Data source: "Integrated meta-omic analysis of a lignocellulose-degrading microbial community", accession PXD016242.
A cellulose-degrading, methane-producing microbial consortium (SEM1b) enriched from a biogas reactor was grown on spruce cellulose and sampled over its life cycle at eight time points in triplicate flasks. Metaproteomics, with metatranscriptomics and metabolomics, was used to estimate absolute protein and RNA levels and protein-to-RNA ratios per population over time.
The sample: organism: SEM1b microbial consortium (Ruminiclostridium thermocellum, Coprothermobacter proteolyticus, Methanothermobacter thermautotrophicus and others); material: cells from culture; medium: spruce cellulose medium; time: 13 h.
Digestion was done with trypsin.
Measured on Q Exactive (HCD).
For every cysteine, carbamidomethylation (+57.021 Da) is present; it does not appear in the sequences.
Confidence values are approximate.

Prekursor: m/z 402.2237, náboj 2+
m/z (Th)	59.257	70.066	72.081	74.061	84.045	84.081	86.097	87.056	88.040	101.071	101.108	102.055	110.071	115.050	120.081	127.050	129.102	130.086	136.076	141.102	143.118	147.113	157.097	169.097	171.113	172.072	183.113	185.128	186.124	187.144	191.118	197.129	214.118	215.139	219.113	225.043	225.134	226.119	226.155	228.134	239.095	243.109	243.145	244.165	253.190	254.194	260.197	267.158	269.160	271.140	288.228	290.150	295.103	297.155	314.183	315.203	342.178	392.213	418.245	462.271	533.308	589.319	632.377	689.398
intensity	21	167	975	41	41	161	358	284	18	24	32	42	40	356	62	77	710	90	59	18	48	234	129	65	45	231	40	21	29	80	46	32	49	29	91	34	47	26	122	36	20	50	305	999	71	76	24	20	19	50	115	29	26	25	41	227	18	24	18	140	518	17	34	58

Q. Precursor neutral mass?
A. The value is 802.433 Da, the product of (m/z − 1.00728) and 2.

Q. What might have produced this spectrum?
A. GGGVAFAPK
How sure: almost certain, 99%
Next best: none found

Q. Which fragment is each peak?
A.
ion	m/z
imm(P)	70.066
imm(V)	72.081
imm(K-NH3)	84.081
a2	87.056
imm(K)	101.108
b2	115.050
imm(F)	120.081
y1-H2O	129.102
y1-NH3	130.086
internal-AP-CO	141.102
internal-VA-CO	143.118
y1	147.113
internal-GV	157.097
internal-AP	169.097
internal-VA	171.113
b3	172.072
internal-AF-CO	191.118
internal-GGV	214.118
internal-AF	219.113
y2-H2O	226.155
internal-GVA	228.134
a4	243.145
y2	244.165
y5^2+	267.158
b4	271.140
internal-AFA	290.150
a5	314.183
y3	315.203
b5	342.178
y4	462.271
y5	533.308
y6	632.377
y7	689.398